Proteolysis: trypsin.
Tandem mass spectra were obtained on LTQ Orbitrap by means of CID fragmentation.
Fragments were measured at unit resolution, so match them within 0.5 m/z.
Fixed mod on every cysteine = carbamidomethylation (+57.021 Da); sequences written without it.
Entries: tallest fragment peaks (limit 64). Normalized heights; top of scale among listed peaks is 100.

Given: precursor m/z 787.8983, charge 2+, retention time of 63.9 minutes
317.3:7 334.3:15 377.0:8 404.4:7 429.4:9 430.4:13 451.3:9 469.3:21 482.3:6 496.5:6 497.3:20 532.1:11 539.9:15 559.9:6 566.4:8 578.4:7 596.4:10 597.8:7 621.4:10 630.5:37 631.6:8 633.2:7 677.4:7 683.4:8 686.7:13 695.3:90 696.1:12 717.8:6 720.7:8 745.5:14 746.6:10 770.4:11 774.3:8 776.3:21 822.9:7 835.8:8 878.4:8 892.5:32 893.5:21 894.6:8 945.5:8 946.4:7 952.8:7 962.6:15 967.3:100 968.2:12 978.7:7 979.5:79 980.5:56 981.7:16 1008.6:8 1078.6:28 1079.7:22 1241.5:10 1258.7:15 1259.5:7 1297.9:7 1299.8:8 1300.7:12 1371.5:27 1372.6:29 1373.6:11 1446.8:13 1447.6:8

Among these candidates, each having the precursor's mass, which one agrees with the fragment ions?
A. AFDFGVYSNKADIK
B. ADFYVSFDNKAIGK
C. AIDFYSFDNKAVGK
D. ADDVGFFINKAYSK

Final answer: B, ADFYVSFDNKAIGK. Looking at matched b and y ions, we get 4 for A, 18 for B, 4 for C and 3 for D.

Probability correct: 99%
Interpreted peaks:
317.3 → y3
630.5 → y6
745.5 → y7
892.5 → y8
979.5 → y9
1078.6 → y10
539.9 → y10²⁺
695.3 → y12²⁺
334.3 → b3
497.3 → b4
596.4 → b5
683.4 → b6
945.5 → b8
1258.7 → b11
962.6 → y9-NH3
578.4 → b5-H2O
469.3 → a4
1241.5 → y11 or b11-NH3
631.6 → y6+i
893.5 → y8+i
980.5 → y9+i
1079.7 → y10+i
1259.5 → b11+i